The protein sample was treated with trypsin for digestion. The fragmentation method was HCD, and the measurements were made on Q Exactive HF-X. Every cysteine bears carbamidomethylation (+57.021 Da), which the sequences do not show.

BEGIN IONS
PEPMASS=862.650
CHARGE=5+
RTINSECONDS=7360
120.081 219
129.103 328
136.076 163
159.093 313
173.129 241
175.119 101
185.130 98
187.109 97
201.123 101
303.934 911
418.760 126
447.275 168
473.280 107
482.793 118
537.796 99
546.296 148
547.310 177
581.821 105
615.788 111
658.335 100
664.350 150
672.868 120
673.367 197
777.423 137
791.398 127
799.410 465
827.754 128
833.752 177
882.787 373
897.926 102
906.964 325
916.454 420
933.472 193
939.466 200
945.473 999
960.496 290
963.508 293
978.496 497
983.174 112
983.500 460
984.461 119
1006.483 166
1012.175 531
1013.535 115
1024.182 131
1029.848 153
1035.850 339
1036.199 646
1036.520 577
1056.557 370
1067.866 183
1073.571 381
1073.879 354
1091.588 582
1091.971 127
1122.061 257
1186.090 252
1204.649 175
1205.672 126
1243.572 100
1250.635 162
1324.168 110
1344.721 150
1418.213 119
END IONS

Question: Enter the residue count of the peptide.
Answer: Residue count: 38.

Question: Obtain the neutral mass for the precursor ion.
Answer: Evaluating 5 × (m/z − 1.00728) gives 4308.214 Da.

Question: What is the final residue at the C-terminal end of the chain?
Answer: It is lysine (K).

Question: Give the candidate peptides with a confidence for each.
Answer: {"KYSVWIGGSILASLSTFQQMWISKPEYDEAGPSIVHRK": "99%"}

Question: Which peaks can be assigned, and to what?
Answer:
120.081: imm(F)
129.103: y1-H2O
136.076: imm(Y)
159.093: imm(W)
173.129: internal SI-CO
185.130: internal LA
187.109: internal SV
201.123: internal SI
418.760: y7^2+
447.275: y8^2+
482.793: y9^2+
546.296: b10^2+
547.310: y10^2+
664.350: b5
672.868: b13-H2O^2+
673.367: b13-NH3^2+
777.423: b6
799.410: y14^2+
833.752: y21^3+
882.787: y22^3+
906.964: y16^2+
916.454: y23^3+
945.473: y24^3+
960.496: b9-H2O
963.508: y17^2+
978.496: b9
983.174: y25^3+
1012.175: y26^3+
1035.850: y27^3+
1056.557: y18^2+
1073.571: b10-H2O
1091.588: b10
1122.061: y19^2+
1186.090: y20^2+
1204.649: b11
1344.721: b13-H2O

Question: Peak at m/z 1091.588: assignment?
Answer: m/z 1091.588 is due to b10, that is, the first 10 residues (KYSVWIGGSI), charge 1+.

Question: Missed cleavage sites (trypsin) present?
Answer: The missed-cleavage count is 2, with no cut after K1 and R37.

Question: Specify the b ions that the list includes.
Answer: b5, b6, b9, b10 and b11.